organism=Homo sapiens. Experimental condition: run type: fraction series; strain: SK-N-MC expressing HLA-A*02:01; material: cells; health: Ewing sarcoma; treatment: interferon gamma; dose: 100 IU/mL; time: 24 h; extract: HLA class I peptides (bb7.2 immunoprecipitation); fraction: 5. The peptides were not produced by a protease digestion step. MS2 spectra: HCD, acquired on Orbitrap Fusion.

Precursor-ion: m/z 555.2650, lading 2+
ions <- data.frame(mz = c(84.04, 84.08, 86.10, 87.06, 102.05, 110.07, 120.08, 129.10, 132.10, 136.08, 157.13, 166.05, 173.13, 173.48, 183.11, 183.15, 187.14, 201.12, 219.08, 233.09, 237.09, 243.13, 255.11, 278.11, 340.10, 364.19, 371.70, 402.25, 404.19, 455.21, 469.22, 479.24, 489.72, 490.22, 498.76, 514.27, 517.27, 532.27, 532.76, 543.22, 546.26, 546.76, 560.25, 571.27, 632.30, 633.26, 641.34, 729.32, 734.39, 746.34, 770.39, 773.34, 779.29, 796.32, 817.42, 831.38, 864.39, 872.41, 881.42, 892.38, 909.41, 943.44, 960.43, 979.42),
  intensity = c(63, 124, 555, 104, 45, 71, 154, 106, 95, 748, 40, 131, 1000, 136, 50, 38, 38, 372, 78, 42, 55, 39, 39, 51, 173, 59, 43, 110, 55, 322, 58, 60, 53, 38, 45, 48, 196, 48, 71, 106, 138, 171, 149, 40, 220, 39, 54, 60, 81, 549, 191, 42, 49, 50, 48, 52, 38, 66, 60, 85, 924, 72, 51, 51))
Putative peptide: SLYNDDRNL, 0.99
Modified residues: none
Chemical formula: C46H72N14O18
Monoisotopic mass: 1108.5149 Da
Precursor mass error: +0.5 ppm
Explained intensity: 66%
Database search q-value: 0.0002
Source protein: AF4/FMR2 family member 1 (AFF1, P51825)
Stretches of unproven order: S1-L2
Annotated peaks: y1 at 132.10; y3 at 402.25; y4 at 517.27; y5 at 632.30; y6 at 746.34; y7 at 909.41; y7^2+ at 455.21; b2 at 201.12; b3 at 364.19; b7 at 864.39; b8^2+ at 489.72; y6-NH3 at 729.32; y7-NH3 at 892.38; b2-H2O at 183.11; a2 at 173.13; p-H2O^2+ at 546.26; p-NH3^2+ at 546.76; internal-YN at 278.11; imm L/I at 86.10; imm N at 87.06; imm Y at 136.08